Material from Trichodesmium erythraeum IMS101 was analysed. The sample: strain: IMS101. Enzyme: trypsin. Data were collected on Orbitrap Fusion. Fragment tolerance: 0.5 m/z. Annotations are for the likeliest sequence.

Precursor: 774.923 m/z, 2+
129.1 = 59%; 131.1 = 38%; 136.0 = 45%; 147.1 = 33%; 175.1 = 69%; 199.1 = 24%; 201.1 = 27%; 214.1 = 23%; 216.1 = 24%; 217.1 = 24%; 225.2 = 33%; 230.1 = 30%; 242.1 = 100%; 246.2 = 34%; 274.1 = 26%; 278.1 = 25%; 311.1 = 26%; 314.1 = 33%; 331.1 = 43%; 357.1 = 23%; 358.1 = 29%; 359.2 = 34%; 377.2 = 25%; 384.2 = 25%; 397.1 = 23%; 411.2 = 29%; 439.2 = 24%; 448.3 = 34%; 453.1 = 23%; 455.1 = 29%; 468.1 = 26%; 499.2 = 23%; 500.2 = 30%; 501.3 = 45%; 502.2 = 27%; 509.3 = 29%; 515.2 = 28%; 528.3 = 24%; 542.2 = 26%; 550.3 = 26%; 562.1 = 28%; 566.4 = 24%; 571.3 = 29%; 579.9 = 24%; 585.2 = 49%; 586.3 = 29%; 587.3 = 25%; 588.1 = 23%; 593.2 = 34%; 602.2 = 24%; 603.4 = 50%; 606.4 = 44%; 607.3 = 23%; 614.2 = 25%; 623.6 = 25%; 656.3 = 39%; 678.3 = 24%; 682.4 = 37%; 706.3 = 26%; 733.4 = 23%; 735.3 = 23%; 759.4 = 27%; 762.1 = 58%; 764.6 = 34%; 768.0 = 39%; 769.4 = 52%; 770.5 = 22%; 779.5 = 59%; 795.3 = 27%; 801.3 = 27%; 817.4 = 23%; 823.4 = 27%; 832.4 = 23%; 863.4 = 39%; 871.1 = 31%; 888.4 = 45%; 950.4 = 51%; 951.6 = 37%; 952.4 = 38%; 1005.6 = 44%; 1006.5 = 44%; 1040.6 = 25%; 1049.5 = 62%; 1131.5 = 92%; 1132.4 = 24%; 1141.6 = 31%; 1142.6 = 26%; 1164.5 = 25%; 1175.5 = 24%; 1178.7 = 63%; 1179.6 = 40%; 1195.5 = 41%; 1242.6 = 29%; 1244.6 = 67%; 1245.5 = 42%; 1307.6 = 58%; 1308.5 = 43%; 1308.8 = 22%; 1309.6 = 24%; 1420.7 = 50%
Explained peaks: 175.1 is y1 +R; 501.3 is y4 +NVL; 863.4 is y7 +SFQ; 950.4 is y8 +S; 1049.5 is y9 +V; 1178.7 is y10 +E; 1307.6 is y11 +E; 1420.7 is y12 +L; 242.1 is b2 +KL; 500.2 is b4 +EE; 225.2 is b2-NH3; 214.1 is a2; 571.3 is a5; 951.6 is y8 iso1; 1179.6 is y10 iso1; 1308.5 is y11 iso1
First choice: KLEEVSSFQNVLR
Estimated confidence: very high, 99%
Modified residues: none | From protein: Glycosyl transferase, family 2 (Tery_1492, Q115P5) | Protein's organism: Trichodesmium erythraeum | Precursor neutral mass: 1547.831 Da